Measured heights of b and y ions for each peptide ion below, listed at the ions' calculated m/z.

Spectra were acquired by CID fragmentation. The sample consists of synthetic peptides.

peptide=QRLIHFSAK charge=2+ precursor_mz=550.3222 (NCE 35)
218.1499 (13) y_2+;
256.1712 (4) b_4++;
285.1670 (18) b_2+;
295.1583 (4) y_5++;
305.1819 (60) y_3+;
324.7007 (22) b_5++;
398.2348 (49) b_6++;
398.2510 (49) b_3+;
408.2423 (10) y_7++;
441.7509 (66) b_7++;
452.2504 (47) y_4+;
477.2694 (100) b_8++;
486.2929 (81) y_8++;
511.3351 (62) b_4+;
589.3093 (30) y_5+;
648.3940 (61) b_5+;
702.3933 (19) y_6+;
795.4624 (62) b_6+;
815.4774 (19) y_7+;
882.4944 (33) b_7+;
953.5316 (49) b_8+;
971.5785 (25) y_8+

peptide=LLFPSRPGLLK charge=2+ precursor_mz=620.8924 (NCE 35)
227.1754 (12) b_2+;
260.1969 (4) y_2+;
264.1812 (1) y_5++;
342.2318 (4) y_6++;
373.2809 (1) y_3+;
374.2438 (4) b_3+;
406.2449 (1) b_7++;
430.3024 (1) y_4+;
434.2742 (33) y_8++;
434.7556 (33) b_8++;
471.2966 (3) b_4+;
491.2976 (4) b_9++;
507.8084 (100) y_9++;
527.3552 (7) y_5+;
558.3286 (5) b_5+;
564.3504 (13) y_10++;
683.4563 (2) y_6+;
714.4297 (6) b_6+;
770.4883 (4) y_7+;
811.4825 (1) b_7+;
867.5411 (47) y_8+;
868.5040 (22) b_8+;
981.5880 (6) b_9+;
1014.6095 (16) y_9+;
1094.6721 (9) b_10+;
1127.6935 (1) y_10+

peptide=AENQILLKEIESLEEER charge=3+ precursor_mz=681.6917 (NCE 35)
201.0870 (2) b_2+;
217.1057 (1) y_3++;
281.6270 (1) y_4++;
304.1616 (9) y_2+;
315.1299 (1) b_3+;
338.1690 (2) y_5++;
381.6851 (3) y_6++;
433.2041 (25) y_3+;
443.1885 (5) b_4+;
446.2064 (4) y_7++;
455.7715 (2) b_8++;
502.7484 (6) y_8++;
520.2928 (20) b_9++;
556.2725 (13) b_5+;
562.2467 (100) y_4+;
567.2697 (4) y_9++;
576.8348 (19) b_10++;
631.3171 (23) y_10++;
641.3561 (41) b_11++;
669.3566 (19) b_6+;
675.3308 (23) y_5+;
684.8721 (2) b_12++;
687.8592 (2) y_11++;
741.4141 (11) b_13++;
744.4012 (25) y_12++;
762.3629 (53) y_6+;
782.4407 (16) b_7+;
800.9432 (20) y_13++;
805.9354 (18) b_14++;
864.9725 (8) y_14++;
870.4567 (9) b_15++;
891.4054 (60) y_7+;
910.5356 (5) b_8+;
921.9940 (39) y_15++;
934.9780 (3) b_16++;
986.5153 (3) y_16++;
1004.4895 (7) y_8+;
1039.5782 (23) b_9+;
1133.5321 (4) y_9+;
1152.6624 (11) b_10+;
1281.7048 (3) b_11+;
1368.7369 (1) b_12+;
1481.8210 (1) b_13+;
1610.8635 (1) b_14+

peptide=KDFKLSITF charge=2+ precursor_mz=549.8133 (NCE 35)
166.0863 (20) y_1+;
244.1292 (12) b_2+;
260.1499 (1) b_4++;
267.1339 (100) y_2+;
360.2080 (1) b_6++;
380.2180 (6) y_3+;
391.1976 (16) b_3+;
416.7500 (8) b_7++;
428.2524 (1) y_7++;
467.2500 (61) y_4+;
467.2738 (61) b_8++;
519.2925 (30) b_4+;
580.3341 (5) y_5+;
632.3766 (33) b_5+;
708.4291 (11) y_6+;
719.4086 (13) b_6+;
832.4927 (84) b_7+;
855.4974 (51) y_7+;
933.5404 (26) b_8+;
970.5244 (98) y_8+

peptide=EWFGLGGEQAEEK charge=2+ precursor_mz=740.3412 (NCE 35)
276.1554 (3) y_2+;
316.1292 (4) b_2+;
367.1718 (1) y_6++;
405.1980 (3) y_3+;
424.1932 (1) y_8++;
463.1976 (2) b_3+;
476.2351 (6) y_4+;
480.7353 (1) y_9++;
509.2460 (1) y_10++;
520.2191 (2) b_4+;
582.7802 (26) y_11++;
604.2937 (7) y_5+;
633.3031 (13) b_5+;
675.8199 (1) y_12++;
690.3246 (5) b_6+;
733.3363 (2) y_6+;
747.3461 (1) b_7+;
790.3577 (21) y_7+;
847.3792 (100) y_8+;
876.3887 (2) b_8+;
960.4633 (10) y_9+;
1004.4472 (2) b_9+;
1017.4847 (29) y_10+;
1075.4844 (3) b_10+;
1164.5531 (19) y_11+;
1204.5270 (4) b_11+;
1333.5696 (2) b_12+;
1350.6324 (1) y_12+

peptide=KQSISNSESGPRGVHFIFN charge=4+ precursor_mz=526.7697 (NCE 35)
172.6001 (1) b_3++;
229.1421 (1) b_4++;
257.1608 (1) b_2+;
280.1292 (3) y_2+;
329.6796 (1) b_6++;
330.5154 (1) y_8+++;
339.1739 (1) y_5++;
344.1928 (1) b_3+;
393.2133 (1) y_3+;
410.8841 (1) y_11+++;
417.2189 (1) y_7++;
424.5495 (1) b_12+++;
437.7169 (4) b_8++;
443.5566 (1) b_13+++;
453.8983 (1) y_12+++;
457.2769 (7) b_4+;
476.5794 (1) b_14+++;
481.2329 (1) b_9++;
482.9090 (4) y_13+++;
509.7436 (12) b_10++;
520.9233 (1) y_14+++;
540.2817 (1) y_4+;
544.3090 (9) b_5+;
558.2700 (1) b_11++;
571.2885 (2) b_16+++;
587.6287 (1) y_16+++;
615.8226 (20) y_11++;
616.6393 (22) y_17+++;
658.3519 (100) b_6+;
664.8313 (1) b_13++;
677.3406 (1) y_5+;
680.3439 (8) y_12++;
723.8599 (10) y_13++;
745.3839 (1) b_7+;
776.4090 (1) y_6+;
780.8813 (7) y_14++;
824.3973 (2) y_15++;
833.4304 (1) y_7+;
856.4291 (1) b_16++;
874.4265 (1) b_8+;
912.9712 (1) b_17++;
924.4554 (1) y_17++;
961.4585 (1) b_9+;
986.5054 (1) b_18++;
988.4847 (1) y_18++;
989.5316 (1) y_8+;
1018.4800 (1) b_10+;
1115.5327 (1) b_11+;
1230.6378 (1) y_11+

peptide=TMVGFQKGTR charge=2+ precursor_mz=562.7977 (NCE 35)
175.1190 (3) y_1+;
233.0954 (17) b_2+;
276.1666 (5) y_2+;
295.1745 (1) y_5++;
332.1638 (4) b_3+;
333.1881 (13) y_3+;
368.7086 (3) y_6++;
389.1853 (3) b_4+;
396.7073 (1) b_7++;
397.2194 (18) y_7++;
425.2180 (1) b_8++;
446.7536 (100) y_8++;
461.2831 (15) y_4+;
475.7419 (2) b_9++;
512.2739 (14) y_9++;
536.2537 (8) b_5+;
589.3416 (13) y_5+;
664.3123 (3) b_6+;
736.4100 (11) y_6+;
792.4073 (2) b_7+;
793.4315 (58) y_7+;
849.4287 (3) b_8+;
892.4999 (37) y_8+;
950.4764 (6) b_9+;
1023.5404 (1) y_9+

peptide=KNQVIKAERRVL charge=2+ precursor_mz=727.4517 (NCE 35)
231.1703 (1) y_2+;
243.1452 (4) b_2+;
356.2292 (3) b_6++;
371.2037 (5) b_3+;
372.2298 (2) y_6++;
387.2714 (3) y_3+;
436.2773 (1) y_7++;
456.2691 (2) b_8++;
470.2722 (5) b_4+;
534.3196 (2) b_9++;
542.3535 (3) y_9++;
543.3726 (4) y_4+;
583.3562 (8) b_5+;
606.3828 (19) y_10++;
612.3702 (15) b_10++;
661.9044 (100) b_11++;
663.4042 (13) y_11++;
672.4152 (5) y_5+;
711.4512 (8) b_6+;
743.4523 (1) y_6+;
782.4883 (2) b_7+;
871.5472 (3) y_7+;
911.5309 (3) b_8+;
984.6313 (2) y_8+;
1067.6320 (3) b_9+;
1083.6997 (1) y_9+;
1211.7583 (3) y_10+;
1223.7332 (2) b_10+;
1322.8015 (1) b_11+;
1325.8011 (3) y_11+

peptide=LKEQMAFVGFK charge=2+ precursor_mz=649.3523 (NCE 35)
242.1863 (12) b_2+;
294.1812 (2) y_2+;
299.1734 (1) y_5++;
315.6676 (1) b_5++;
334.6920 (1) y_6++;
351.1862 (12) b_6++;
351.2027 (12) y_3+;
371.2289 (11) b_3+;
400.2122 (1) y_7++;
450.2711 (10) y_4+;
464.2415 (1) y_8++;
474.2546 (1) b_8++;
499.2875 (3) b_4+;
576.2995 (1) b_10++;
592.8102 (48) y_10++;
597.3395 (20) y_5+;
630.3279 (7) b_5+;
668.3766 (18) y_6+;
701.3651 (5) b_6+;
799.4171 (20) y_7+;
848.4335 (5) b_7+;
927.4757 (27) y_8+;
947.5019 (14) b_8+;
1004.5234 (4) b_9+;
1056.5183 (100) y_9+;
1151.5918 (8) b_10+;
1184.6133 (1) y_10+

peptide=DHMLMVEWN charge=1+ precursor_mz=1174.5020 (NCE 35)
384.1336 (7) b_3+;
448.1827 (1) y_3+;
497.2177 (11) b_4+;
547.2511 (1) y_4+;
628.2582 (23) b_5+;
678.2916 (1) y_5+;
727.3266 (49) b_6+;
791.3756 (3) y_6+;
856.3692 (68) b_7+;
922.4161 (3) y_7+;
1042.4485 (100) b_8+;
1059.4750 (7) y_8+

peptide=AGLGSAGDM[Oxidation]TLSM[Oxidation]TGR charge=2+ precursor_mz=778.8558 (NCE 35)
232.1404 (4) y_2+;
242.1499 (1) b_3+;
299.1714 (3) b_4+;
333.1881 (17) y_3+;
386.2034 (5) b_5+;
457.2405 (8) b_6+;
464.7150 (1) y_8++;
480.2235 (18) y_4+;
514.2620 (2) b_7+;
522.2285 (1) y_9++;
550.7392 (3) y_10++;
567.2555 (95) y_5+;
586.2578 (6) y_11++;
629.2889 (19) b_8+;
629.7737 (19) y_12++;
658.2845 (21) y_13++;
680.3396 (25) y_6+;
714.8265 (21) y_14++;
743.3372 (6) y_15++;
776.3243 (1) b_9+;
781.3873 (7) y_7+;
877.3720 (5) b_10+;
928.4227 (30) y_8+;
990.4561 (20) b_11+;
1043.4496 (22) y_9+;
1077.4882 (5) b_12+;
1100.4711 (100) y_10+;
1171.5082 (40) y_11+;
1224.5236 (7) b_13+;
1258.5402 (12) y_12+;
1315.5616 (8) y_13+;
1325.5712 (5) b_14+;
1382.5927 (2) b_15+;
1428.6458 (1) y_14+;
1485.6672 (1) y_15+

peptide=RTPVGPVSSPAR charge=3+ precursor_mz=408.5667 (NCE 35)
123.5817 (1) y_2++;
172.1080 (5) y_3++;
175.1190 (3) y_1+;
178.1080 (1) b_3++;
215.6241 (3) y_4++;
227.6423 (1) b_4++;
246.1561 (2) y_2+;
256.1530 (3) b_5++;
258.1561 (1) b_2+;
259.1401 (11) y_5++;
304.6794 (49) b_6++;
308.6743 (1) y_6++;
343.2088 (36) y_3+;
354.2136 (100) b_7++;
355.2088 (5) b_3+;
357.2007 (47) y_7++;
385.7114 (35) y_8++;
397.7296 (46) b_8++;
430.2408 (34) y_4+;
435.2456 (1) y_9++;
441.2456 (17) b_9++;
454.2773 (26) b_4+;
483.7720 (1) y_10++;
489.7720 (1) b_10++;
511.2987 (34) b_5+;
517.2729 (87) y_5+;
525.2905 (1) b_11++;
534.2958 (1) y_11++;
608.3515 (1) b_6+;
616.3413 (9) y_6+;
707.4199 (11) b_7+;
713.3940 (1) y_7+;
770.4155 (1) y_8+;
794.4519 (2) b_8+;
881.4839 (1) b_9+;
978.5367 (1) b_10+

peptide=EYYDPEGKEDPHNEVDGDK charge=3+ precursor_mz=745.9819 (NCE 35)
217.5977 (1) y_4++;
262.1397 (1) y_2+;
267.1319 (1) y_5++;
293.1132 (1) b_2+;
319.1612 (3) y_3+;
331.6532 (1) y_6++;
434.1881 (1) y_4+;
456.1765 (2) b_3+;
457.2041 (5) y_8++;
505.7305 (100) y_9++;
533.2566 (2) y_5+;
556.2325 (6) b_9++;
563.2440 (1) y_10++;
571.2035 (2) b_4+;
662.2724 (2) b_11++;
662.2991 (2) y_6+;
668.2562 (1) b_5+;
720.3235 (3) y_13++;
730.8019 (4) b_12++;
776.3421 (9) y_7+;
787.8234 (1) b_13++;
797.2988 (1) b_6+;
833.3712 (23) y_15++;
854.3203 (1) b_7+;
890.8846 (5) y_16++;
901.8788 (1) b_15++;
913.4010 (1) y_8+;
959.3923 (5) b_16++;
972.4163 (10) y_17++;
1010.4537 (3) y_9+;
1045.4165 (3) b_18++;
1053.9480 (1) y_18++;
1111.4579 (1) b_9+;
1125.4807 (1) y_10+;
1226.4847 (33) b_10+;
1254.5233 (1) y_11+;
1460.5964 (1) b_12+